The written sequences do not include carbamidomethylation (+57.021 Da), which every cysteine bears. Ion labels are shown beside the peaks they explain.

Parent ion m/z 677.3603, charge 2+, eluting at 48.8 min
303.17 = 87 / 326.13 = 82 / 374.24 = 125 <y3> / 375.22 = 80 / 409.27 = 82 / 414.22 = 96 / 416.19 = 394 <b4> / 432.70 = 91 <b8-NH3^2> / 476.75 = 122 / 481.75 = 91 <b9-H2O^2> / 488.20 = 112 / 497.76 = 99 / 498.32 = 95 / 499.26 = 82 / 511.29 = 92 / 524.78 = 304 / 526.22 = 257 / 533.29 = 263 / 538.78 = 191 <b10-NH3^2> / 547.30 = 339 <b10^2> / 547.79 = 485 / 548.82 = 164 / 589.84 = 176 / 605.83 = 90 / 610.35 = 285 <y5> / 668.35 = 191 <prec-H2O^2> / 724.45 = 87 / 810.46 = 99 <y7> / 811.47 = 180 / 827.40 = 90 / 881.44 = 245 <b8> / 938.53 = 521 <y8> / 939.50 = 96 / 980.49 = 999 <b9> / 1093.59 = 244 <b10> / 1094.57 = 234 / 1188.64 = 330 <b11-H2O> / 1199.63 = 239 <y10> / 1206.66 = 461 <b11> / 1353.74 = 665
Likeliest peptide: GPNFQSLHVLLE [99%]
Modifications: none
Elemental formula: C62H96N16O18
Mass error: -2.1 ppm
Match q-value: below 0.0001
Measured neutral mass: 1352.706 Da

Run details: The origin of the sample is Caulobacter vibrioides NA1000. The protease used was trypsin. These spectra were measured on timsTOF Pro.